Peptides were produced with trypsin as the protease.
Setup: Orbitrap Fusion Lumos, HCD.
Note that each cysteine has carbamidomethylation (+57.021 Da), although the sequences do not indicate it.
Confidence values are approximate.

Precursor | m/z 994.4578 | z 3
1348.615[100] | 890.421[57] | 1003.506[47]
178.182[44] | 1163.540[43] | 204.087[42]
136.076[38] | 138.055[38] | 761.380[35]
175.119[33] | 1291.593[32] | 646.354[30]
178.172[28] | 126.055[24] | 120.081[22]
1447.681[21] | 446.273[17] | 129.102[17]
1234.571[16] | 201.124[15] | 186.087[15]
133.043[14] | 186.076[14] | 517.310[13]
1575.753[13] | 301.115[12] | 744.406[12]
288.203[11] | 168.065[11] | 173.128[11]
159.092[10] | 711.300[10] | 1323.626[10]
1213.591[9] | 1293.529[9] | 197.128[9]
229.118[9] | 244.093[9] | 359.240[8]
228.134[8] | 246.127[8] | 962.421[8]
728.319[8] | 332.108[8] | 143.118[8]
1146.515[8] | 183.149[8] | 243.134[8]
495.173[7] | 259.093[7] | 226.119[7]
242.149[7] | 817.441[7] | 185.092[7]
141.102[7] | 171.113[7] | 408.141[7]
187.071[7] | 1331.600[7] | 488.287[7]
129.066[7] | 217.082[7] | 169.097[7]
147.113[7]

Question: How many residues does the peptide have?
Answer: 29 residues long.

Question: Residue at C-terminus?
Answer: R = arginine.

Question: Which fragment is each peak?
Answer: 1348.615 is y13+, 890.421 is y8+, 1003.506 is y9+, 1163.540 is y10+, 136.076 is imm Y, 761.380 is y7+, 175.119 is y1+, 1291.593 is y12+, 646.354 is y6+, 1447.681 is y14+, 446.273 is y4+, 1234.571 is y11+, 201.124 is int DL-CO, 186.087 is b2+, 133.043 is imm C(cam), 517.310 is y5+, 1575.753 is y16+, 301.115 is b3+, 288.203 is y2+, 711.300 is b7-NH3+, 1293.529 is b12+, 229.118 is int DL, 244.093 is int QD, 359.240 is y3+, 228.134 is int NL, 962.421 is b9+, 728.319 is b7+, 332.108 is int TDD, 143.118 is int LG-CO, 1146.515 is y10-NH3+, 243.134 is int LE, 495.173 is int YTDD, 242.149 is int LGA, 171.113 is int LG, 187.071 is int DA, 1331.600 is y13-NH3+, 129.066 is int GA, 217.082 is int TD

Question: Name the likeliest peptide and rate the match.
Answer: GQDANLEAYTDDLGAVGGACLEDEASALR (confidence 99%)